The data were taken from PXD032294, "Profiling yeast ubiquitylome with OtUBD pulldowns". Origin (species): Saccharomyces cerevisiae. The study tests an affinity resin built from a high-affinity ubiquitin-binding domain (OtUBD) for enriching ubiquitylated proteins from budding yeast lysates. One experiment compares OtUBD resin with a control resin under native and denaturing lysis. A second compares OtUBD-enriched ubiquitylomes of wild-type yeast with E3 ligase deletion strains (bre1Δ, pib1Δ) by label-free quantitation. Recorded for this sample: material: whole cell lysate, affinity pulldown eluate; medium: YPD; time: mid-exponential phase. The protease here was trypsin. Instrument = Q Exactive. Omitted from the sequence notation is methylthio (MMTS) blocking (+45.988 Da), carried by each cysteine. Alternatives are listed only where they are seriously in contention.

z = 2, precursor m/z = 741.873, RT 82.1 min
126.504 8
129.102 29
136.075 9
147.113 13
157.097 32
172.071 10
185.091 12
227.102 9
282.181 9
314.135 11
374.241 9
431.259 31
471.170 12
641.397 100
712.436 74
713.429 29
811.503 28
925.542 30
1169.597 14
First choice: SPEDENVAPIGNLK
Reliability: secure
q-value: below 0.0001; Source protein: G2/mitotic-specific cyclin-3 (CLB3, P24870); Position in protein: 15-28; Precursor neutral mass: 1481.731 Da; Residues the ladder does not order: S1-P2, D4-E5, P9-I10, N12-L13
Peak identities:
y1: 147.113
y3: 374.241
y4: 431.259
y6: 641.397
y7: 712.436
y8: 811.503
y9: 925.542
y11: 1169.597
b2: 185.091
b3: 314.135
y1-H2O: 129.102
a2: 157.097
int. GN: 172.071
int. PE: 227.102
int. API: 282.181
int. PEDE: 471.170